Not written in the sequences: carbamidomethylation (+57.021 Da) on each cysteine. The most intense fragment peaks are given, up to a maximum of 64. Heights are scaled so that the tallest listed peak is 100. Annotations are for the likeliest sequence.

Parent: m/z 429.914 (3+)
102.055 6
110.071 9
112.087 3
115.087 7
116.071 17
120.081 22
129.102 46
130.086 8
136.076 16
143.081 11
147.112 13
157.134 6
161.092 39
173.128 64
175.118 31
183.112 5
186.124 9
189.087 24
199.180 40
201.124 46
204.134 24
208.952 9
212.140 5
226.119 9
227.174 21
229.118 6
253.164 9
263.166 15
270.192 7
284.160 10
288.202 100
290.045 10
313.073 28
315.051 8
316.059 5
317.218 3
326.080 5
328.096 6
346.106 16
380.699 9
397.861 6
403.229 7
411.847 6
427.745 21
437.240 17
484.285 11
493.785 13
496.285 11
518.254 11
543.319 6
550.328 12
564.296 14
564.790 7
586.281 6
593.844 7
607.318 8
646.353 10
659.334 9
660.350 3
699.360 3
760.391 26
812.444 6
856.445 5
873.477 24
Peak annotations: 288.202: y2, 161.092: a2, 175.118: y1, 760.391: y6, 873.477: y7, 189.087: b2, 437.240: y7++, 493.785: y8++, 550.328: y9++, 518.254: y4, 284.160: b3-H2O, 646.353: y5, 380.699: y6++, 593.844: y10++, 270.192: y2-H2O, 403.229: y3, 856.445: y7-NH3, 112.087: immonium R-NH3
Potential peptides:
1. TSLILNKDDIR | very high
Modifications: none
Molecular formula: C55H98N16O19
Share of listed intensity explained: 36%
From protein: E3 ubiquitin-protein ligase MYCBP2 (MYCBP2, O75592)
Precursor neutral mass: 1286.720 Da
Order not fixed by the main ion series: none

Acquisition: Taxon: Homo sapiens. Recorded for this sample: strain: primary erythroid progenitor (CFU-E) cells; material: whole cell lysate; clinical group: healthy donor; treatment: unstimulated, growth factor deprived; method: label-free LC-MS/MS, Q Exactive. Digestion protease: trypsin. The data were collected using HCD fragmentation.